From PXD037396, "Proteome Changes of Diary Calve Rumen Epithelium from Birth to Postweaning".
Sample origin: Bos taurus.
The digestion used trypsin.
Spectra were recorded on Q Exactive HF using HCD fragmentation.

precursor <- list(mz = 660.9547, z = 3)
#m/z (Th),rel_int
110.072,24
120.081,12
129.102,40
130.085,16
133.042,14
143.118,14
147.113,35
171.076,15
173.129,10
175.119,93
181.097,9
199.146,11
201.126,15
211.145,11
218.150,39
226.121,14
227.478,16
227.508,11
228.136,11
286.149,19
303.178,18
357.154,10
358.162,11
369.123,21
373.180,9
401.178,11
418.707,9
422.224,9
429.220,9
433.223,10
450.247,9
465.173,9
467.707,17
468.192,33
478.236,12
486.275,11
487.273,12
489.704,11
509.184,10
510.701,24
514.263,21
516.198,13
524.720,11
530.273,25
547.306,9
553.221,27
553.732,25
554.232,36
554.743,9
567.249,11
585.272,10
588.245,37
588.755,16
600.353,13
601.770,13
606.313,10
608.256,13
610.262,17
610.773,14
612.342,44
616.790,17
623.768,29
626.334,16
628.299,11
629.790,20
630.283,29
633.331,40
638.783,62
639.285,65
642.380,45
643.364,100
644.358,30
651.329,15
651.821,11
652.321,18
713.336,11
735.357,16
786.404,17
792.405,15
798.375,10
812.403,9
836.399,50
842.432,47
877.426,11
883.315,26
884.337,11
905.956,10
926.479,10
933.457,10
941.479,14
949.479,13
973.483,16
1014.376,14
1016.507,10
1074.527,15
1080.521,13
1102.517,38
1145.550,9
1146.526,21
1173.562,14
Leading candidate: QPC[Carbamidomethyl]PSESDMITEEDKSK
How sure: 90%
Mass error: -1.5 ppm; Intensity explained: 17%; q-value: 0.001; From protein: PC4 and SFRS1-interacting protein (PSIP1, Q8MJG1); Position in protein: 202-218; Organism: Bos taurus; Precursor neutral mass: 1979.842 Da
Ion assignments: y7 (836.399), y1-18 (129.102), y1 (147.113), b5-17 (553.221), b8-18 (883.315), b3-17 (369.123), y1-17 (130.085), y6 (735.357), b9-18 (1014.376), Imm-C(cam) (133.042), b2 (226.121), y8 (949.479), y9 (1080.521), a3 (358.162), y14(2+) (798.375), y5 (606.313), y7(2+) (418.707)